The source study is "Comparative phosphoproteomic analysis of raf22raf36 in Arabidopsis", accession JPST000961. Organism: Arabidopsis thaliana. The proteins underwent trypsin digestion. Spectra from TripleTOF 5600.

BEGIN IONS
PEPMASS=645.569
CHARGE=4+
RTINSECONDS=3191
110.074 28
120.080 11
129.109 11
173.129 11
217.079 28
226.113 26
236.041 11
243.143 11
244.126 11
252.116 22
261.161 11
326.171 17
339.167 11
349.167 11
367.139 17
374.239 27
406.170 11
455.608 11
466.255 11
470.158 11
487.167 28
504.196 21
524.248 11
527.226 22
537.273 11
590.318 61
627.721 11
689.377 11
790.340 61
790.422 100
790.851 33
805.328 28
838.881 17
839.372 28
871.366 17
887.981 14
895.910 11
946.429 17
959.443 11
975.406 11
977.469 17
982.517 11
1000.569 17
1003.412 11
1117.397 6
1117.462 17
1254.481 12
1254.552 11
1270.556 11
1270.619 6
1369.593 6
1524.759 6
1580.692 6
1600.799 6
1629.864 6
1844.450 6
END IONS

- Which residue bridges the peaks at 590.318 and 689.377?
  That is a gap of 99.059, so it matches valine (V) (residue mass 99.068).

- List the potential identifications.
  NHDHVSDTPNHPLDPLTVSEINK (almost certain)

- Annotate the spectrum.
  261.161 (y2+), 374.239 (y3+), 590.318 (y5+), 689.377 (y6+), 790.422 (y7+), 1000.569 (y9+), 887.981 (y16++), 367.139 (b3+), 504.196 (b4+), 805.328 (b7+), 1003.412 (b9+), 1117.462 (b10+), 790.340 (b14++), 527.226 (b14+++), 838.881 (b15++), 244.126 (y2-NH3+), 243.143 (y4-H2O++), 487.167 (b4-NH3+), 326.171 (PLD internal)